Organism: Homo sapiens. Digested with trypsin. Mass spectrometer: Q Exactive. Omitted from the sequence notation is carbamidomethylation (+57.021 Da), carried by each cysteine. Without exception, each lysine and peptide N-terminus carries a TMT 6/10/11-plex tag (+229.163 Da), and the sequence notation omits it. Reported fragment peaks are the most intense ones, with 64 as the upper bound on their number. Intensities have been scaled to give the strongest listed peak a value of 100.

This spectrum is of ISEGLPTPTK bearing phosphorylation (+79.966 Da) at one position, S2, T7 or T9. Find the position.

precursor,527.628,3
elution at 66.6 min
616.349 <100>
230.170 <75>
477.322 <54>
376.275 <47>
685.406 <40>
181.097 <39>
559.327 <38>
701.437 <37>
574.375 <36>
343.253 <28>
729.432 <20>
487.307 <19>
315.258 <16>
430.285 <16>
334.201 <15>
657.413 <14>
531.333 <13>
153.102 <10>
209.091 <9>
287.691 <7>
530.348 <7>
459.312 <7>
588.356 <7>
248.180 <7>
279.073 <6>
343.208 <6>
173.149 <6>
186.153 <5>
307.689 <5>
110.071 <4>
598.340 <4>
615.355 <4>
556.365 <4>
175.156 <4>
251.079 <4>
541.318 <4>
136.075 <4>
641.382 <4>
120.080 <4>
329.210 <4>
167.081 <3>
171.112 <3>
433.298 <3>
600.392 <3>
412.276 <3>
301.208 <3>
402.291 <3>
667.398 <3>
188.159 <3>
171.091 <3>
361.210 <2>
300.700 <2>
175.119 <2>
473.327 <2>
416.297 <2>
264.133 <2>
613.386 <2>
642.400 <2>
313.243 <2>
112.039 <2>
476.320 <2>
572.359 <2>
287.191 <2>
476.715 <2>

Agreement with y3²⁺ at 287.691, y2 at 477.322 and y3 at 574.375 is found for T7 but not for T9. A fit to b3 at 559.327, b4 at 616.349 and b5 at 729.432 is obtained with T7 and not with S2. The modification is on T7: ISEGLPT[+79.9663]PTK.

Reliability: 0.99
Annotated peaks: {"internal GL": 171.112, "cleaved tag": 230.170, "internal PT[+79.9663]-CO": 251.079, "internal PT[+79.9663]": 279.073, "y3²⁺": 287.691, "a1": 315.258, "y4-H3PO4²⁺": 329.210, "b1": 343.253, "y1": 376.275, "a2": 402.291, "b2-H2O": 412.276, "b2": 430.285, "y2-H2O": 459.312, "y2": 477.322, "a3": 531.333, "b3-H2O": 541.318, "y3-H2O": 556.365, "b3": 559.327, "y3": 574.375, "a4": 588.356, "b4-H2O": 598.340, "b4": 616.349, "y4-H3PO4": 657.413, "a5": 701.437, "b5": 729.432}